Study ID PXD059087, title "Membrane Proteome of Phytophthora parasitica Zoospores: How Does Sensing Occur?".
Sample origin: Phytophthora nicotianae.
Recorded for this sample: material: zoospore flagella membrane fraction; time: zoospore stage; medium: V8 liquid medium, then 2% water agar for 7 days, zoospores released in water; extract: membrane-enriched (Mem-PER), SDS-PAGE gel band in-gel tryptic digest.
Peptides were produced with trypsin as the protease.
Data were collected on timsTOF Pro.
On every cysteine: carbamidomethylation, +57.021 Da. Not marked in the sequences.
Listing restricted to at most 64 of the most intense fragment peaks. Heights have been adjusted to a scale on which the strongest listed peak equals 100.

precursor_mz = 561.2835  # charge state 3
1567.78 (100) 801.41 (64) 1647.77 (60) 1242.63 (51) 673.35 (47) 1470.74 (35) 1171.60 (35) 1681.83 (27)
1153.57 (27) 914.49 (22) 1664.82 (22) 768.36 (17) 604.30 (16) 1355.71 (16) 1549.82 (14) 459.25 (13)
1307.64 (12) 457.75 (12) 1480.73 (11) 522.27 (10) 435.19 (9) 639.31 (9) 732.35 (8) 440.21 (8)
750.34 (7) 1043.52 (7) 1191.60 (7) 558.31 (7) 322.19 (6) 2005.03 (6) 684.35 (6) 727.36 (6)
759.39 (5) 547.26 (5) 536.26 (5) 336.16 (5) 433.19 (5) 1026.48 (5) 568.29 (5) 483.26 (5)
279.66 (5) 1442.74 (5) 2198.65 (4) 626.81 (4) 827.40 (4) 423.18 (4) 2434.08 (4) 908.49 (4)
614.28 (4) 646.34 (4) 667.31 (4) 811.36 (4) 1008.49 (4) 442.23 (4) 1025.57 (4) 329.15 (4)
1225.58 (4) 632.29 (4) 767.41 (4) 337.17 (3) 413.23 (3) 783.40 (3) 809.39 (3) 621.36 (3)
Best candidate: NPDLAQELQDVHFR
Probability: 0.99
Other candidates: none found
Elemental formula: C73H112N22O24
Mass error: +4.0 ppm
Matched intensity: 67%
Bond coverage: 12 of 13
Neutral mass: 1680.829 Da
Residues the ladder does not order: F13-R14
Assignments: 279.66 y4++, 322.19 y2, 329.15 int AQE, 337.17 y5++, 423.18 b4-NH3, 440.21 b4, 442.23 int LAQE, 457.75 y7++, 459.25 y3, 522.27 y8++, 558.31 y4, 639.31 b6, 673.35 y5, 727.36 y12-NH3++, 750.34 b7-H2O, 768.36 b7, 783.40 y6-H2O, 801.41 y6, 914.49 y7, 1026.48 y8-NH3, 1043.52 y8, 1153.57 y9-H2O, 1171.60 y9, 1225.58 y10-NH3, 1242.63 y10, 1355.71 y11, 1470.74 y12, 1567.78 y13, 1681.83 prec